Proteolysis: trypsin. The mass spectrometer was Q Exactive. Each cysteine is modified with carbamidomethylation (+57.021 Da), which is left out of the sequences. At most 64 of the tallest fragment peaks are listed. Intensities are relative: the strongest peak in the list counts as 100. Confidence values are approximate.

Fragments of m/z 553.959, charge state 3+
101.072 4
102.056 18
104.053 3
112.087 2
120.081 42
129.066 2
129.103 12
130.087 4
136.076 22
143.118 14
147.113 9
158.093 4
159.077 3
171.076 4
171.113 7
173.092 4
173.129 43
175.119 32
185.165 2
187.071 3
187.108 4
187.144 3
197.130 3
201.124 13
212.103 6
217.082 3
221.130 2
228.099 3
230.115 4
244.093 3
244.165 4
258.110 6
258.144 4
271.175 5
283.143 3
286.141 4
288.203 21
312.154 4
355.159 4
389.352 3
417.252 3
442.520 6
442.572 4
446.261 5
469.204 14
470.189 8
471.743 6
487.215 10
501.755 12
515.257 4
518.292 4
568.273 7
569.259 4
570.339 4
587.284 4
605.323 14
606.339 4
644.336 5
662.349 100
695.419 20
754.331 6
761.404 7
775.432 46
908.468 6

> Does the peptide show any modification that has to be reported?
No, none.

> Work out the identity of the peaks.
175.12 y1 +R, 288.20 y2 +L, 518.29 y4 +TE, 605.32 y5 +S, 662.35 y6 +G, 775.43 y7 +L, 230.12 b2 +QT, 487.22 b5 +AAD, 158.09 y1-NH3, 271.18 y2-NH3, 644.34 y6-H2O, 212.10 b2-H2O, 283.14 b3-H2O, 355.16 b4-NH3, 469.20 b5-H2O, 470.19 b5-NH3, 568.27 b6-H2O, 569.26 b6-NH3, 754.33 b8-H2O, 101.07 a1, 143.12 GI-CO internal, 159.08 AD-CO internal, 171.11 GI internal, 173.09 TA internal, 187.07 AD internal, 258.11 AAD internal, 258.14 LGS internal, 286.14 ADV internal, 102.06 imm(E), 112.09 imm(R-NH3)

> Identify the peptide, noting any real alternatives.
#1 QTAADVEGILGSTELR [99%]

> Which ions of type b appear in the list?
b2 and b5.

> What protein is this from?
ABC3 transporter permease C-terminal domain-containing protein (HMPREF9195_02080, A0AA87NKJ6, Treponema medium), residues 294 to 309.

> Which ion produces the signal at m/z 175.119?
The annotation at m/z 175.119 is y1, which stands for the last residue (R), charge 1+.